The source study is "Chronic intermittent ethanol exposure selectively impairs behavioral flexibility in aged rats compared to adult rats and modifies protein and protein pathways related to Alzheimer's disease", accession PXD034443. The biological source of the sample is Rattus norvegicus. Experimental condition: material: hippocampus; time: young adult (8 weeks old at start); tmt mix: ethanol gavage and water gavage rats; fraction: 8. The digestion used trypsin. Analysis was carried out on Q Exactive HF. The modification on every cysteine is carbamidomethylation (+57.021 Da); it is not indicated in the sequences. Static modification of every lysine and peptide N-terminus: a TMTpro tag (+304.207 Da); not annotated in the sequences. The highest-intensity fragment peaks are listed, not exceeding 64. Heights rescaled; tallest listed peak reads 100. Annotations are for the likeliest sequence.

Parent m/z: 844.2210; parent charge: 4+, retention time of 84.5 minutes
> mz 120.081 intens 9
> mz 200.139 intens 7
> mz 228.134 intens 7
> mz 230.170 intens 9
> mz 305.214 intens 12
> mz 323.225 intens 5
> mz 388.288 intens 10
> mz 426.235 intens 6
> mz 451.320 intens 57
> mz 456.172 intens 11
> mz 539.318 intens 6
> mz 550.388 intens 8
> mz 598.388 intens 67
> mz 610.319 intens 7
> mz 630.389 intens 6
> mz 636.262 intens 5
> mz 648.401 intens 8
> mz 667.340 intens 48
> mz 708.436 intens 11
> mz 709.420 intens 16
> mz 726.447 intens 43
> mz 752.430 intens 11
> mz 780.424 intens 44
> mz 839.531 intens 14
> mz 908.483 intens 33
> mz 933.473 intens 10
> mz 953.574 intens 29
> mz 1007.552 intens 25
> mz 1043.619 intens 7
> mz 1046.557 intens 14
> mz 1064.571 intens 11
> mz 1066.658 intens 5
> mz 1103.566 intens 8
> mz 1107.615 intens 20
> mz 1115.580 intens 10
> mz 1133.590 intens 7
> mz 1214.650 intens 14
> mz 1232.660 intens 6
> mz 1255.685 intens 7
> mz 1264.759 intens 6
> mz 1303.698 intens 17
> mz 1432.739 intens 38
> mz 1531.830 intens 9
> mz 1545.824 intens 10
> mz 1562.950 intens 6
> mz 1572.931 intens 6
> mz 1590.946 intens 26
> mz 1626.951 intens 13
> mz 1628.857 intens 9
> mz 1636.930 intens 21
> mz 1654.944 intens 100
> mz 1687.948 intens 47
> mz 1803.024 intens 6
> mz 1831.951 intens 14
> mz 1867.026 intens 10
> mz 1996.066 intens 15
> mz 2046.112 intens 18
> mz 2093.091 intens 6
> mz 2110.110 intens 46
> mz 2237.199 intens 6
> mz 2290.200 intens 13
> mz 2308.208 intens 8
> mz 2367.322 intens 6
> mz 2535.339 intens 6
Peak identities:
* 451.320 = y1 +K
* 598.388 = y2 +F
* 726.447 = y3 +Q
* 839.531 = y4 +L
* 953.574 = y5 +N
* 1066.658 = y6 +I
* 1264.759 = y8 +PT
* 2367.322 = y16
* 610.319 = b3 +GTM[Oxidation]
* 667.340 = b4 +G
* 780.424 = b5 +L
* 908.483 = b6 +Q
* 1007.552 = b7 +V
* 1064.571 = b8 +G
* 1654.944 = b11 +ASK
* 1867.026 = b13 +PD
* 1996.066 = b14 +E
* 2110.110 = b15 +N
* 2308.208 = b17 +PT
* 2535.339 = b19 +IN
* 708.436 = y3-18
* 709.420 = y3-17
* 1046.557 = b8-18
* 1590.946 = b11-64
* 1636.930 = b11-18
* 1803.024 = b13-64
* 2046.112 = b15-64
* 2093.091 = b15-17
* 2290.200 = b17-18
* 752.430 = a5
* 1626.951 = a11
* 200.139 = internal QV-28
* 228.134 = internal QV
* 426.235 = internal NPTI
* 456.172 = internal PDEN
* 539.318 = internal PTINL
* 648.401 = internal GASK
* 120.081 = imm(F)
* 305.214 = whole tag
Putative IDs:
* GTM[Oxidation]GLQVGASKPDENPTINLQFK (confidence 0.99)
Mods: oxidation on M3
Formula: C130[13C]21H248N32[15N]6O45S
Theoretical neutral mass: 3372.8533 Da
Intensity explained: 73%
Bond coverage: 16 of 22
Neutral mass: 3372.855 Da